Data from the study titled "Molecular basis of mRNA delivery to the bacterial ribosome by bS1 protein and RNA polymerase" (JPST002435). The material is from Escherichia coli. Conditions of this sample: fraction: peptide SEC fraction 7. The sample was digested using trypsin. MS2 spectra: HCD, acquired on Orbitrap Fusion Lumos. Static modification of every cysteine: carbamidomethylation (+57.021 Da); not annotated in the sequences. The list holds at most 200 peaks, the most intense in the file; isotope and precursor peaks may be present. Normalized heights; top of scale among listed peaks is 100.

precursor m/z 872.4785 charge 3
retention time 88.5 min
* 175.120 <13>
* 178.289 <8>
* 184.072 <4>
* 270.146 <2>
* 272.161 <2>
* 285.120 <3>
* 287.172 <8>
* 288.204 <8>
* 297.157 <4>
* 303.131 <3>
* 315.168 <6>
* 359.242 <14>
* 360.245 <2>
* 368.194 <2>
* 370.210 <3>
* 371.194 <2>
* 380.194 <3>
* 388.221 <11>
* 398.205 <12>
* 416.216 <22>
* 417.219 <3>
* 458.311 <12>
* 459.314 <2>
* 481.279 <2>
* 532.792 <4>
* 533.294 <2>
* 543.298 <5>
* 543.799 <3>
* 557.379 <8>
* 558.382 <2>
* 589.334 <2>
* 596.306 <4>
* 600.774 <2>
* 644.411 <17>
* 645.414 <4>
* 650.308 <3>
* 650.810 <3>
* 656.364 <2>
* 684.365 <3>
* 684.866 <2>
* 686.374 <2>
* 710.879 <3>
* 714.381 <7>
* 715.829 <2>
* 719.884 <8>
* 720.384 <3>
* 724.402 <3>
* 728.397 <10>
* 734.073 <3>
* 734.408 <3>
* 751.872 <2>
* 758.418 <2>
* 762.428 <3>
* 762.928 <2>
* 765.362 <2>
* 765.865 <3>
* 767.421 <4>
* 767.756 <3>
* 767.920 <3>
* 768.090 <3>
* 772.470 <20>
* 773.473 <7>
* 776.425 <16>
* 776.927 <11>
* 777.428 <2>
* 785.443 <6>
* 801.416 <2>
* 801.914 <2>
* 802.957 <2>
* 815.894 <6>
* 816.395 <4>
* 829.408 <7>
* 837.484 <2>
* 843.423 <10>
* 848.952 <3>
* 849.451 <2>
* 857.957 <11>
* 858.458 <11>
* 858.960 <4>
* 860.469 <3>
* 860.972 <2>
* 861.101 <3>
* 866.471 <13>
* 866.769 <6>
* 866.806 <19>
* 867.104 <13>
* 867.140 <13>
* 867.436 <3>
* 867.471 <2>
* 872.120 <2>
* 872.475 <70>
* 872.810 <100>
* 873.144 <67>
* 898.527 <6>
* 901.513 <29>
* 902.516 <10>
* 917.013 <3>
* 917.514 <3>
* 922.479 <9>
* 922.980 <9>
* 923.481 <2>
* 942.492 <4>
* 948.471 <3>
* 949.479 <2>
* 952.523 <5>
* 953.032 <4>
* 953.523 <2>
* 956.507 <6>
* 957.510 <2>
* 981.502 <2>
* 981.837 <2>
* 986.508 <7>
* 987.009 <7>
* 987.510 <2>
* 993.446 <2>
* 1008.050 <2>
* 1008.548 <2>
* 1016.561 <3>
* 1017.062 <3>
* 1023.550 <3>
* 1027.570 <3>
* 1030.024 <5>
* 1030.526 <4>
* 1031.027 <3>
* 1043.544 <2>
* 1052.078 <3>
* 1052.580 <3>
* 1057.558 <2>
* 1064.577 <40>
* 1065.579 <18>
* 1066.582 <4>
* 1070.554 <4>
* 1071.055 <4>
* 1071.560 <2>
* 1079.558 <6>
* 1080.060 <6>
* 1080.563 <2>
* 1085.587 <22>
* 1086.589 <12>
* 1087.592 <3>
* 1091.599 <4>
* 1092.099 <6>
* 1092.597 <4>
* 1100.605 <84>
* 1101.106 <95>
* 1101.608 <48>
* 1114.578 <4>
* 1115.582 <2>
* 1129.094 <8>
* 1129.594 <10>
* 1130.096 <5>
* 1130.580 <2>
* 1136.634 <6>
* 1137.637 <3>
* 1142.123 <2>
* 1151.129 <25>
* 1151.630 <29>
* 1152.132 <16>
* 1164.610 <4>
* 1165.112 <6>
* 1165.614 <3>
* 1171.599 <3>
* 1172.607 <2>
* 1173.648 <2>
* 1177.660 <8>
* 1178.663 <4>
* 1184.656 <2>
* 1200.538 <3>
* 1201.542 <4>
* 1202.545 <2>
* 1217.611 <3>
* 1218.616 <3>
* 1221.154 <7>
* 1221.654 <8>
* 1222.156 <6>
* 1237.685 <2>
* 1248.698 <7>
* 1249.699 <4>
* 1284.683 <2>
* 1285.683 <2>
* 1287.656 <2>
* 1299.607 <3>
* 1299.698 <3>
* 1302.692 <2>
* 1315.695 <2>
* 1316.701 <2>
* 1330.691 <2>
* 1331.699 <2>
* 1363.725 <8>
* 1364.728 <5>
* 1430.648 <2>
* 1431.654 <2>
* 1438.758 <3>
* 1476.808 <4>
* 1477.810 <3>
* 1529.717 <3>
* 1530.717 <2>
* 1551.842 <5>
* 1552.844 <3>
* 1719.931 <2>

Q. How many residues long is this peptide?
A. A total of 25 residues.

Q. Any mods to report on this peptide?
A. None to report.

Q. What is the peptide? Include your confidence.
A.
1. GSGLTPAQALDKLDALYEQSVVALR	99%

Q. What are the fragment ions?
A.
y1	175.120
b3-18	184.072
internal TPA	270.146
internal GLT	272.161
a4	287.172
y2	288.204
b4-18	297.157
b4	315.168
y3	359.242
y3+i	360.245
internal PAQA	368.194
a5	388.221
b5-18	398.205
b5	416.216
b5+i	417.219
y4	458.311
y4+i	459.314
internal PAQAL	481.279
y9^2	532.792
y9^2+i	533.294
y5	557.379
y5+i	558.382
y10^2	589.334
internal PAQALD	596.306
y6	644.411
y6+i	645.414
b14^2	684.365
b14^2+i	684.866
b15-18^2	710.879
b15^2	719.884
b15^2+i	720.384
b16-18^2	767.421
b16-18^2+i	767.920
y7	772.470
y7+i	773.473
b16^2	776.425
b16^2+i	776.927
b16^2+2i	777.428
y14^2	802.957
b17-18^2	848.952
b17-18^2+i	849.451
b17^2	857.957
b17^2+i	858.458
b17^2+2i	858.960
y15^2	860.469
y15^2+i	860.972
precursor-18^3	866.471
precursor-18^3+i	866.806
precursor-18^3+2i	867.140
precursor-18^3+3i	867.471
precursor^3	872.475
precursor^3+i	872.810
precursor^3+2i	873.144
y8	901.513
y8+i	902.516
y16^2	917.013
y16^2+i	917.514
b18^2	922.479
b18^2+i	922.980
b18^2+2i	923.481
y17^2	952.523
y17^2+i	953.032
b19^2	986.508
b19^2+i	987.009
b19^2+2i	987.510
y18-17^2	1008.050
y18-17^2+i	1008.548
y18^2	1016.561
y18^2+i	1017.062
b20^2	1030.024
b20^2+i	1030.526
b20^2+2i	1031.027
y19^2	1052.078
y19^2+i	1052.580
y9	1064.577
y9+i	1065.579
y9+2i	1066.582
b21-18^2	1070.554
b21-18^2+i	1071.055
b21-18^2+2i	1071.560
b21^2	1079.558
b21^2+i	1080.060
b21^2+2i	1080.563
y20-18^2	1091.599
y20-17^2	1092.099
y20-17^2+i	1092.597
y20^2	1100.605
y20^2+i	1101.106
y20^2+2i	1101.608
b22^2	1129.094
b22^2+i	1129.594
b22^2+2i	1130.096
y21-18^2	1142.123
y21^2	1151.129
y21^2+i	1151.630
y21^2+2i	1152.132
b23^2	1164.610
b23^2+i	1165.112
b23^2+2i	1165.614
y10	1177.660
y10+i	1178.663
b24^2	1221.154
b24^2+i	1221.654
b24^2+2i	1222.156
y11	1248.698
y11+i	1249.699
y12	1363.725
y12+i	1364.728
b15	1438.758
y13	1476.808
y13+i	1477.810
b16	1551.842
b16+i	1552.844
y15	1719.931

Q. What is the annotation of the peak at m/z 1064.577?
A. For m/z 1064.577, the assignment is y9: the last 9 residues (YEQSVVALR), charge 1+.

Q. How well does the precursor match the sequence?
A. Taking 872.4728 as the calculated m/z, the error equals +6.5 ppm.

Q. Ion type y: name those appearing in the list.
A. y1, y2, y3, y4, y5, y6, y7, y8, y9, y10, y11, y12, y13, y14, y15, y16, y17, y18, y19, y20 and y21.

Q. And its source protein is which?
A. AMP nucleosidase (amn, P0AE13), residues 5 to 29.